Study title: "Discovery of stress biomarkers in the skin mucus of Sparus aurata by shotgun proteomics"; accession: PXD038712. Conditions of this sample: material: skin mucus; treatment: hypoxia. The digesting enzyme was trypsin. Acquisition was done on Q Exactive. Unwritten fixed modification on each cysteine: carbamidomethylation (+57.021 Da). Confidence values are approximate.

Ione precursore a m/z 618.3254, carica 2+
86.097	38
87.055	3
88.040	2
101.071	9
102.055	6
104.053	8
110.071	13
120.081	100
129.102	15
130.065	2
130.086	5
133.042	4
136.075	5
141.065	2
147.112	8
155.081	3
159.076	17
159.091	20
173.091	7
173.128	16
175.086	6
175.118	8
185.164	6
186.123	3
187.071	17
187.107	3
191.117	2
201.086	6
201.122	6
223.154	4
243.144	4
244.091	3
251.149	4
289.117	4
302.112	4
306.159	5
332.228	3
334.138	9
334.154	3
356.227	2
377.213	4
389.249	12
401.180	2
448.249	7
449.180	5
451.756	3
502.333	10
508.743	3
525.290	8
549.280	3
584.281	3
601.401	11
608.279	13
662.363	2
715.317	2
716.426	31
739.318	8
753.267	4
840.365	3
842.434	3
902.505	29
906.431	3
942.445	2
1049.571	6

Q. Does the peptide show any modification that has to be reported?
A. None.

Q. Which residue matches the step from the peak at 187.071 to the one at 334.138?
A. The gap equals 147.067 and corresponds to phenylalanine (F), which has a residue mass of 147.068.

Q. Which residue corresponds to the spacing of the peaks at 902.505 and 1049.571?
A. The residue matching the gap of 147.066 is phenylalanine (F), residue mass 147.068.

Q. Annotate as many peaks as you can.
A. 147.112 (y1 +K), 332.228 (y3 +GK), 389.249 (y4 +G), 502.333 (y5 +L), 601.401 (y6 +V), 716.426 (y7 +D), 902.505 (y8 +W), 451.756 (y8++), 1049.571 (y9 +F), 525.290 (y9++), 187.071 (b2 +DA), 334.138 (b3 +F), 129.102 (y1-H2O), 130.086 (y1-NH3), 88.040 (a1), 159.076 (a2), 186.123 (internal-GK), 243.144 (internal-GGK), 302.112 (internal-WD), 306.159 (internal-FW-CO), 334.154 (internal-FW), 356.227 (internal-LGGK), 401.180 (internal-WDV), 449.180 (internal-FWD), 86.097 (L/I immonium), 120.081 (F immonium), 159.091 (W immonium)

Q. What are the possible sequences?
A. DAFWDVLGGKK - 0.99

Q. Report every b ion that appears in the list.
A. b2 and b3.

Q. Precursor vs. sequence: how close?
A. Using the theoretical m/z of 618.3246, one obtains an error of +1.3 ppm.